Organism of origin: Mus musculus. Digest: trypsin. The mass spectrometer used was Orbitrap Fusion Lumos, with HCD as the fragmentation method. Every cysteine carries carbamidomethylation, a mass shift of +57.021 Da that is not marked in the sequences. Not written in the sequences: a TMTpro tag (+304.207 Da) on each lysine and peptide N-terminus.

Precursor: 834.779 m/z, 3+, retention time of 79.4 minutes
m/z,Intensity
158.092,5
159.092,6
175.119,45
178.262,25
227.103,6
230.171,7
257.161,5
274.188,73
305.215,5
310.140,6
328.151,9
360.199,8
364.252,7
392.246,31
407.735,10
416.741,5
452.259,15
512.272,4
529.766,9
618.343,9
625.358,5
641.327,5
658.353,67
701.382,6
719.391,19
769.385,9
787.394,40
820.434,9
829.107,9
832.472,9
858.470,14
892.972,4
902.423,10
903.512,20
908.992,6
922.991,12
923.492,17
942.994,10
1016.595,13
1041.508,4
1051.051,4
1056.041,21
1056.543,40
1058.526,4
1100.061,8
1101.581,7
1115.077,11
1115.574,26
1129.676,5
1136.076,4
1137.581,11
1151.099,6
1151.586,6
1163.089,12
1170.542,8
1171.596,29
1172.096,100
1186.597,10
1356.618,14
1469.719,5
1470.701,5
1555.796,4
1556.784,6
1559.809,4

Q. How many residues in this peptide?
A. The peptide is 19 residues long.

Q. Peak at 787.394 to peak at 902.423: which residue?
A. A gap of 115.029 fits aspartate (D), residue mass 115.027.

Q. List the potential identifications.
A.
* SPETIALIWERDEPGTEVR: 0.99

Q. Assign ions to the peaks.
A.
* 158.092 = y1-NH3
* 159.092 = W immonium
* 175.119 = y1
* 227.103 = int. PE
* 257.161 = y2-NH3
* 274.188 = y2
* 305.215 = intact tag
* 310.140 = int. PET-H2O
* 328.151 = int. PET
* 364.252 = a1
* 392.246 = b1
* 512.272 = int. PETIA
* 529.766 = y9 2+
* 618.343 = b3
* 625.358 = int. PETIAL
* 641.327 = y6-NH3
* 658.353 = y6
* 701.382 = b4-H2O
* 719.391 = b4
* 769.385 = y7-H2O
* 787.394 = y7
* 829.107 = prec-NH3 3+
* 832.472 = b5
* 858.470 = b12 2+
* 902.423 = y8
* 903.512 = b6
* 922.991 = b13 2+
* 923.492 = b13 2+ 13C
* 942.994 = y16 2+
* 1016.595 = b7
* 1056.041 = y18 2+
* 1056.543 = y18 2+ 13C
* 1058.526 = y9
* 1115.077 = b17 2+
* 1115.574 = b17 2+ 13C
* 1129.676 = b8
* 1170.542 = y10-NH3
* 1356.618 = y11-NH3